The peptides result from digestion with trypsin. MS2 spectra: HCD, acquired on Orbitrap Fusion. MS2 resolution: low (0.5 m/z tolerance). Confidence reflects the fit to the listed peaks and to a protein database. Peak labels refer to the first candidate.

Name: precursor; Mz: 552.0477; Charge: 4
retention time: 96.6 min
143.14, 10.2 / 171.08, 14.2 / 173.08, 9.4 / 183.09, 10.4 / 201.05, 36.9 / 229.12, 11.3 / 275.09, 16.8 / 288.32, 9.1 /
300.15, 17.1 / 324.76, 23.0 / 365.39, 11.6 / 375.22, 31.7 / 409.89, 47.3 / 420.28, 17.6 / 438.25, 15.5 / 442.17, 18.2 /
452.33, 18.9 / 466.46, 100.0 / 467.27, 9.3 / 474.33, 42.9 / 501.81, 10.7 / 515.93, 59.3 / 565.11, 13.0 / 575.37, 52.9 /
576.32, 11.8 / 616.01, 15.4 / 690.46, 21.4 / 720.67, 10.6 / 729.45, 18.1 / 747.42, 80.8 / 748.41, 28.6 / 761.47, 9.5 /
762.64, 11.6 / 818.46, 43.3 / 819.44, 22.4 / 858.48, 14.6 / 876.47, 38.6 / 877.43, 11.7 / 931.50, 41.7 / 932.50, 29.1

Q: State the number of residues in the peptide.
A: Peptide length = 20 residues.

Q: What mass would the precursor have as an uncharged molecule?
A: It comes to 2204.162 Da, via (m/z − 1.00728) × 4.

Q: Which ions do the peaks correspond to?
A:
  275.09 b2
  288.32 y5(2+)
  324.76 b5(2+)
  375.22 y3
  409.89 b7(2+)
  420.28 b3-H2O
  438.25 b3
  466.46 b8(2+)
  474.33 y4
  515.93 b9(2+)
  575.37 y5
  576.32 y5 13C
  616.01 b11(2+)
  690.46 y6
  729.45 y7-H2O
  747.42 y7
  748.41 y7 13C
  761.47 b6
  818.46 b7
  819.44 b7 13C
  858.48 y8-H2O
  876.47 y8
  877.43 y8 13C
  931.50 b8
  932.50 b8 13C

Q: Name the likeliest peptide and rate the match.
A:
#1 HHYLPLGLVAEVEGDTVRLS (0.99)

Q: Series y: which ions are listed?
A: y3, y4, y5, y6, y7 and y8.